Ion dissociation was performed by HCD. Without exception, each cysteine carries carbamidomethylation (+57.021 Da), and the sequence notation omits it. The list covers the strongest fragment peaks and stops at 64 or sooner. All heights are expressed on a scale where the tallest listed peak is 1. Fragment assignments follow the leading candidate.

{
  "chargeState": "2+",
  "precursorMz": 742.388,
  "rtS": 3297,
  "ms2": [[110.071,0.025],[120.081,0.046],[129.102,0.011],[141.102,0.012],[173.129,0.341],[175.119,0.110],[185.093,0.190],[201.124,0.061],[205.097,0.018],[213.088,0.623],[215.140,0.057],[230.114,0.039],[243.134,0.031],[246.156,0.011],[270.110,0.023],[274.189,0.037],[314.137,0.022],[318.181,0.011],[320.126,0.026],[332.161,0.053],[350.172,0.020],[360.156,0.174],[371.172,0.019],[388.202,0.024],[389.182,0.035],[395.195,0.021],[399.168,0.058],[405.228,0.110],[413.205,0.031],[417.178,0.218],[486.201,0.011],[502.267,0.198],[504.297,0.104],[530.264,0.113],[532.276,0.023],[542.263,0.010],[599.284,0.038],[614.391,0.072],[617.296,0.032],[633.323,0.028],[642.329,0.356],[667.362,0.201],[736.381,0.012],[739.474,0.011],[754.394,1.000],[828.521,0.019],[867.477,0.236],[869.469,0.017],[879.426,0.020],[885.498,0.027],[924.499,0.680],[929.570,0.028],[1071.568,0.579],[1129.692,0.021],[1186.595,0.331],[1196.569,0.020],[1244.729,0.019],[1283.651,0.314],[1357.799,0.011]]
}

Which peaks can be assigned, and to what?
y1 = 175.119; y2 = 274.189; y3 = 405.228; y4 = 504.297; y5 = 667.362; y6 = 754.394; y7 = 867.477; y8 = 924.499; y9 = 1071.568; y10 = 1186.595; y11 = 1283.651; y11++ = 642.329; b2 = 201.124; b4 = 413.205; b6 = 617.296; y3-NH3 = 388.202; y6-H2O = 736.381; y11-H2O++ = 633.323; b4-H2O = 395.195; b5-H2O = 542.263; b6-H2O = 599.284; a2 = 173.129; internal-PD-CO = 185.093; internal-FG = 205.097; internal-PD = 213.088; internal-FGI = 318.181; internal-DFG = 320.126; internal-SYV-H2O = 332.161; internal-SYV = 350.172; internal-PDF = 360.156; internal-PDFG = 417.178; internal-PDFGI = 530.264; Imm-F = 120.081

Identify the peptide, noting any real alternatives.
SLPDFGISYVMVR 99%

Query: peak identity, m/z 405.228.
The peak at m/z 405.228 is y3: the last 3 residues (MVR), charge 1+.

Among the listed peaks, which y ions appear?
y1, y2, y3, y4, y5, y6, y7, y8, y9, y10 and y11.

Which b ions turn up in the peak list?
b2, b4 and b6.